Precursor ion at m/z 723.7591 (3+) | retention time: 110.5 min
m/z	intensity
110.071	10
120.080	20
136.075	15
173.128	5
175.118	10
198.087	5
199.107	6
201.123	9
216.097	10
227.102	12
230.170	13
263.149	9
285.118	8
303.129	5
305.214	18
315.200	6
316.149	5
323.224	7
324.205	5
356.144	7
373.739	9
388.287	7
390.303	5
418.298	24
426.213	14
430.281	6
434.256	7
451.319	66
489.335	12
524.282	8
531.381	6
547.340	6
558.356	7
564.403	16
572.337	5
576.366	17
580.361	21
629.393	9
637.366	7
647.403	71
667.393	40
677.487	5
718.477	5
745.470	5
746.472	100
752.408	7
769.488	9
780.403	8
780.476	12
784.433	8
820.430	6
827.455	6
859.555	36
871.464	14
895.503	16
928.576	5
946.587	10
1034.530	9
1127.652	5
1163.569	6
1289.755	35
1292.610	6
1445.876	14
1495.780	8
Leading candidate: (+304.21)-LASAVLSQSLDLSEK(+304.21) (99%)
PTMs: a TMTpro tag on the N-terminus and a TMTpro tag on K15
Bond coverage: 12 of 14
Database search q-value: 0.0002
Organism: Mus musculus
Neutral mass: 2168.255 Da
Ion assignments: int LS-CO = 173.128; int SQ-H2O = 198.087; int LS = 201.123; int SQ = 216.097; int SQS-H2O = 285.118; int SQS = 303.129; tag ion = 305.214; int SLD = 316.149; a1 = 390.303; b1 = 418.298; y1 = 451.319; b2 = 489.335; b3-H2O = 558.356; b3 = 576.366; y2 = 580.361; b4-H2O = 629.393; b4 = 647.403; y3 = 667.393; a5 = 718.477; b5 = 746.472; y4 = 780.476; b6 = 859.555; y5 = 895.503; b7-H2O = 928.576; b7 = 946.587

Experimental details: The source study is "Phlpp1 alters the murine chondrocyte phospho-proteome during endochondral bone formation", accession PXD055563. organism=Mus musculus. Conditions of this sample: material: chondrocytes; extract: total protein (unenriched); fraction: 02. For digestion, trypsin was used. What were the spectra measured on? Orbitrap Fusion Lumos.